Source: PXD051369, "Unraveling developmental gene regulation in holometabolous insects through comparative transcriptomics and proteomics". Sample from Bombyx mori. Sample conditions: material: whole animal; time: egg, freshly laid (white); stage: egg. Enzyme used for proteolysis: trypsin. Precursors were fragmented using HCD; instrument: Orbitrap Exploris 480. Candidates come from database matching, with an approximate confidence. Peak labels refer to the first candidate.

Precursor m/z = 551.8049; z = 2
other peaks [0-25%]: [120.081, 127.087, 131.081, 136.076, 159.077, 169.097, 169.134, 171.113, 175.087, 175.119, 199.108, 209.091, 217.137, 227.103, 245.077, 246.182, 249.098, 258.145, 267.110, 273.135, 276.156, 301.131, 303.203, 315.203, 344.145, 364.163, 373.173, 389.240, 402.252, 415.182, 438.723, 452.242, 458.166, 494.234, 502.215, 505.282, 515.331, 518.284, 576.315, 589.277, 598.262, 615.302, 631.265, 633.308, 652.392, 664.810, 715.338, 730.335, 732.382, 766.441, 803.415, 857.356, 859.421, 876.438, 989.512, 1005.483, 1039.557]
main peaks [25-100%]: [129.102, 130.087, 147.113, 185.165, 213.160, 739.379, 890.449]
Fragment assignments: 129.102: y1-H2O; 130.087: y1-NH3; 131.081: internal SA-CO; 147.113: y1; 159.077: internal SA; 171.113: internal AV; 185.165: a2; 213.160: b2; 245.077: internal N(+0.98)E; 258.145: y2-H2O; 276.156: y2; 344.145: internal VN(+0.98)E; 373.173: internal SAVN(+0.98); 389.240: y3; 415.182: internal AVN(+0.98)E; 518.284: y4; 615.302: y5-H2O; 633.308: y5; 732.382: y6; 803.415: y7; 890.449: y8; 989.512: y9
Sequence: LVSAVN(+0.98)EIEK - firm, 99%
Modifications: deamidation on N6
Share of listed intensity explained: 52%
Measured neutral mass: 1101.595 Da
Order taken from the database: none